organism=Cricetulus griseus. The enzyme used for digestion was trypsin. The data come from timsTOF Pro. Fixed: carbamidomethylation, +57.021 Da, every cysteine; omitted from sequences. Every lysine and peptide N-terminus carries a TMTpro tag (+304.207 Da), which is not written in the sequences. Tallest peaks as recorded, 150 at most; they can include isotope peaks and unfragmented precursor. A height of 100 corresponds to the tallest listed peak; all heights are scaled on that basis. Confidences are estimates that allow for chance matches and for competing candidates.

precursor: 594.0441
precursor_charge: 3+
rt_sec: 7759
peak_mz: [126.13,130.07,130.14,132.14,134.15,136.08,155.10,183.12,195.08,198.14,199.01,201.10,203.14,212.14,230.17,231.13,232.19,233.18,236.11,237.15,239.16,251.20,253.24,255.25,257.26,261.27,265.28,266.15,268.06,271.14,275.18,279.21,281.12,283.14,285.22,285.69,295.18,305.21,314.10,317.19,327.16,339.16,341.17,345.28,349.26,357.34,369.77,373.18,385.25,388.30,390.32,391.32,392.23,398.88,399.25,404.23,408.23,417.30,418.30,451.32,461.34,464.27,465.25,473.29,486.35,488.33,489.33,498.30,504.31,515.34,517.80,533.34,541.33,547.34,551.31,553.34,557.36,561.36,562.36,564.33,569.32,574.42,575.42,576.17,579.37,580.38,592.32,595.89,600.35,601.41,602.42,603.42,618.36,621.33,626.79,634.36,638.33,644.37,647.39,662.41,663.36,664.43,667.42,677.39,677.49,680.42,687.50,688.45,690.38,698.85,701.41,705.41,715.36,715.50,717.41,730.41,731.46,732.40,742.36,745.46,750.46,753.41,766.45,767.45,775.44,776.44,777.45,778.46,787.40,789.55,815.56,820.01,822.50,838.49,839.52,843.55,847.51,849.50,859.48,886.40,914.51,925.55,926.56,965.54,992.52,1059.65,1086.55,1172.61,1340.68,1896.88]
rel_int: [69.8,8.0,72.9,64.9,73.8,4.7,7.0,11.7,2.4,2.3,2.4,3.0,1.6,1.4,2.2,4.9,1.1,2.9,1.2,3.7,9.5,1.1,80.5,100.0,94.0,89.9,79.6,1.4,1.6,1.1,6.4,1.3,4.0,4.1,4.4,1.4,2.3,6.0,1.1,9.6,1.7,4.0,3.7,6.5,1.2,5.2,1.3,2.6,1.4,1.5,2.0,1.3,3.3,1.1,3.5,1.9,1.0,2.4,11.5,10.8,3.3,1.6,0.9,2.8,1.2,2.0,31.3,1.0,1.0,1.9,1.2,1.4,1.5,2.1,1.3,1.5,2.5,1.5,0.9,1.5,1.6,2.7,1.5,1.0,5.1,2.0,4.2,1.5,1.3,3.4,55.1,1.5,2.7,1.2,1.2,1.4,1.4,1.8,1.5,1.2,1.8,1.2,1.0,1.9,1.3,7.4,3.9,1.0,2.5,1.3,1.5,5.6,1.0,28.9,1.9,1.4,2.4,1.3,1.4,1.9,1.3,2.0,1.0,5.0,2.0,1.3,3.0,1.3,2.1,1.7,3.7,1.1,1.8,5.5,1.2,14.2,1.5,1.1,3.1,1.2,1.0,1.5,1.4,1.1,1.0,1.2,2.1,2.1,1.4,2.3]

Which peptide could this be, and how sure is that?
LALLQVASTQK
Match probability: 99%

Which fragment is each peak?
451.32 [y1], 579.37 [y2], 680.42 [y3], 767.45 [y4], 838.49 [y5], 418.30 [b1], 489.33 [b2], 602.42 [b3], 715.50 [b4], 843.55 [b5], 662.41 [y3-18], 461.34 [a2], 574.42 [a3], 687.50 [a4], 815.56 [a5], 305.21 [whole tag], 126.13 [reporter ion], 130.14 [reporter ion], 132.14 [reporter ion], 134.15 [reporter ion], 575.42 [a3 M+1], 580.38 [y2 M+1], 603.42 [b3 M+1]

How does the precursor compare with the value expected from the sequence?
The expected m/z is 594.0444, making the error -0.6 ppm.